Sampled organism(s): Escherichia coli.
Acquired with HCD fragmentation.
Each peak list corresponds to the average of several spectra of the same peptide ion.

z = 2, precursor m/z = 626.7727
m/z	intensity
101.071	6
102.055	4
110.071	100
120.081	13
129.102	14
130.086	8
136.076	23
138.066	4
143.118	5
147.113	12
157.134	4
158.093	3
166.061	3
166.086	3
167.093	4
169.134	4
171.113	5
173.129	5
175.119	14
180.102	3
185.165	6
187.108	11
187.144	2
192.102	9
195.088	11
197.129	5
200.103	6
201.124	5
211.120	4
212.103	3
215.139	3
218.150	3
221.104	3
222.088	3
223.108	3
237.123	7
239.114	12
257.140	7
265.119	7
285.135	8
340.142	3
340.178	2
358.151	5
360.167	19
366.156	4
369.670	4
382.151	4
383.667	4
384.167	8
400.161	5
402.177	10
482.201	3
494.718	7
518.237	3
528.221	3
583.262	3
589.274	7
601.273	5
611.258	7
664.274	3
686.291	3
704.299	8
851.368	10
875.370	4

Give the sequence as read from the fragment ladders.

The precursor at m/z 626.7727 with charge 2+ has a neutral mass of 1251.531 Da.

The y-ion series, read from the C-terminus, with a start of 19.018 (water plus a proton):
y1 166.086: +147.068 = F
y2 223.108: +57.022 = G
y3 360.167: +137.059 = H
y5 518.237: +158.070 = a mass that would fit A + S, or G + T
y6 589.274: +71.037 = A
y7 704.299: +115.025 = D
y8 851.368: +147.069 = F
What remains between the final y ion and the whole peptide (MH+)? 401.17 = a gap that this step does not resolve

b series, N-terminal residue first, counted from a proton (1.007):
b2 265.119: +264.112 = a mass that would fit T + Y
b3 402.177: +137.058 = H
b5 664.274: +262.097 = a mass that would fit D + F, or M + M

Putting the steps together: [264.112 Da]HFDA[158.070 Da]HGF. This is not a full sequence.

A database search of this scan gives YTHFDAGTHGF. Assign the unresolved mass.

YT accounts for the 264.112 gap (calc. 264.111).
GT accounts for the 158.070 gap (calc. 158.069).
Peptide mass: 1251.531 Da (calculated).

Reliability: 99%
Annotation:
ion	m/z
H immonium	110.071
F immonium	120.081
Y immonium	136.076
y1	166.086
internal-HG-CO	167.093
internal-HG	195.088
internal-TH-CO	211.120
internal-TH-H2O	221.104
y2	223.108
a2	237.123
internal-TH	239.114
internal-HF-CO	257.140
b2	265.119
internal-HF	285.135
y3	360.167
b3-H2O	384.167
internal-HFD	400.161
b3	402.177
y9++	494.718
y5	518.237
y6	589.274
b5	664.274
y7-H2O	686.291
y7	704.299
y8	851.368
b8-H2O	875.370